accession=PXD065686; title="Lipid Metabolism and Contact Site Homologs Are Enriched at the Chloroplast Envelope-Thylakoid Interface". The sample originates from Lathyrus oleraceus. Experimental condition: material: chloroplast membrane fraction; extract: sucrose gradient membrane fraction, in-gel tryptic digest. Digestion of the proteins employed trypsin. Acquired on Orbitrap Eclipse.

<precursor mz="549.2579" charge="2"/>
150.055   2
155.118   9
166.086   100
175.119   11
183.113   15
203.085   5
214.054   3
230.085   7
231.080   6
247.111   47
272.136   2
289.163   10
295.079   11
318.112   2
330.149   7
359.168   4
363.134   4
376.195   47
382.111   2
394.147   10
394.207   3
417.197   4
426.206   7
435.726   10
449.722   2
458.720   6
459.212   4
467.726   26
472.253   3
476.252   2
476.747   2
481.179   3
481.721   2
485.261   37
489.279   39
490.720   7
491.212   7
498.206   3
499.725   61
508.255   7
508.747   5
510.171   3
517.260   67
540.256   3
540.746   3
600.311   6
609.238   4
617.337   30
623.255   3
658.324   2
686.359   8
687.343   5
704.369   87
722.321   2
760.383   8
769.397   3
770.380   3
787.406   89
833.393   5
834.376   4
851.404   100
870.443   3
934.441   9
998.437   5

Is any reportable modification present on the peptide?
Yes. Present: oxidation on M2 and oxidation on M3.

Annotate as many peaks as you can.
851.404	y7
787.406	y7-CH4SO
704.369	y6
517.260	p-CH4SO++
499.725	y8++
247.111	b2
376.195	y3
489.279	y4
617.337	y5
467.726	y8-CH4SO++
183.113	b2-CH4SO
295.079	int M[+15.9949]M[+15.9949]
175.119	y1
289.163	y2
394.147	b3
934.441	y8-CH4SO
686.359	y6-H2O
491.212	y8-NH3++
330.149	b3-CH4SO
426.206	y7++
490.720	y8-H2O++
600.311	y5-NH3
998.437	y8
687.343	y6-NH3
833.393	y7-H2O
834.376	y7-NH3
609.238	b5
363.134	int M[+15.9949]SQ
359.168	y3-NH3
417.197	y7-H2O++
481.179	b4
394.207	y7-CH4SO++
510.171	int M[+15.9949]M[+15.9949]SQ
540.746	p-NH3++
540.256	p-H2O++
472.253	y4-NH3
272.136	y2-NH3
382.111	int M[+15.9949]M[+15.9949]S
658.324	b6-CH4SO
722.321	b6

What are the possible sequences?
VM[+15.9949]M[+15.9949]SQLSNR - 0.99

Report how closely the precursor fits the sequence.
Compared with the calculated m/z (549.2575), the error amounts to +0.7 ppm.

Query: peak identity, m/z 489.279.
The ion y4 gives the peak at m/z 489.279; it corresponds to the last 4 residues (LSNR), charge 1+.

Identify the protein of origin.
Uncharacterized protein (KIW84_030279, A0A9D5AZ73, Pisum sativum), residues 173 to 181.